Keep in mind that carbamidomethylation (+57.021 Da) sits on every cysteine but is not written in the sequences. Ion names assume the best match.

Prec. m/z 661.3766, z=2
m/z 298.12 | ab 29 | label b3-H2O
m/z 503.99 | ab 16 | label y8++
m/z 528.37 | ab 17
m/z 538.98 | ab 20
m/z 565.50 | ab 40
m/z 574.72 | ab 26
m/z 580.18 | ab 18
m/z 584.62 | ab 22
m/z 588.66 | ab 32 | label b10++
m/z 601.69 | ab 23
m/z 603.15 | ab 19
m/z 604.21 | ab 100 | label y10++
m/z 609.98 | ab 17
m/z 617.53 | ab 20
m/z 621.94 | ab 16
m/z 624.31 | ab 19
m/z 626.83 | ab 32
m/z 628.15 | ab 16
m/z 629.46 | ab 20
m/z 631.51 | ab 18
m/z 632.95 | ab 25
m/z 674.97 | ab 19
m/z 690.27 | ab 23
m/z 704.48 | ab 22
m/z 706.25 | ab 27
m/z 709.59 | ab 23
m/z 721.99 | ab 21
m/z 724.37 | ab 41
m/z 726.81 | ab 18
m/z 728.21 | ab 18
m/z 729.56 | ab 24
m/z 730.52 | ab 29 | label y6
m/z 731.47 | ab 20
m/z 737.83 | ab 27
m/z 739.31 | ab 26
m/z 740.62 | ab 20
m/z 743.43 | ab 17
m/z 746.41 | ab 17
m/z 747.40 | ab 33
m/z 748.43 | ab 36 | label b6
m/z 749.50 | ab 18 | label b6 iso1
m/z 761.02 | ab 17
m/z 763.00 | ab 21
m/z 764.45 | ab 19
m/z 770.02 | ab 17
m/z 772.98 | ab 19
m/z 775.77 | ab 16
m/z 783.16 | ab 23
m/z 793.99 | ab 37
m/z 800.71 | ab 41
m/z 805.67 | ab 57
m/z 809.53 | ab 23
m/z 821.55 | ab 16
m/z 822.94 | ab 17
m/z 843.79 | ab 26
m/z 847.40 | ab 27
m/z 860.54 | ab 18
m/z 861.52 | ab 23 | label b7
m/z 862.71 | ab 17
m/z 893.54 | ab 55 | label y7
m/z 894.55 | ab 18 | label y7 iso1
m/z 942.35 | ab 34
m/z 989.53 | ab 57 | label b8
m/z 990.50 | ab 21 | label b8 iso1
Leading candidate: DSLIYRIKSVQ
Probability: 99%
Modified residues: none; Matched intensity: 26%; Bonds covered: 8 of 10; Source protein: Actin cytoskeleton-regulatory complex protein pan1 (pan1, Q10172); Protein positions: 1031-1041; Organism: Schizosaccharomyces pombe; Measured neutral mass: 1320.739 Da

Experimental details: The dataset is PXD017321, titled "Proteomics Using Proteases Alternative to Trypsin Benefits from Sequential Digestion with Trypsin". The origin of the sample is Schizosaccharomyces pombe OY26. Sample details: strain: oy26; material: whole cell lysate; extract: in-gel digest with AspN. The digestion used Asp-N. Setup: LTQ Orbitrap Elite, CID. Low-resolution MS/MS; allow 0.5 m/z on fragment masses.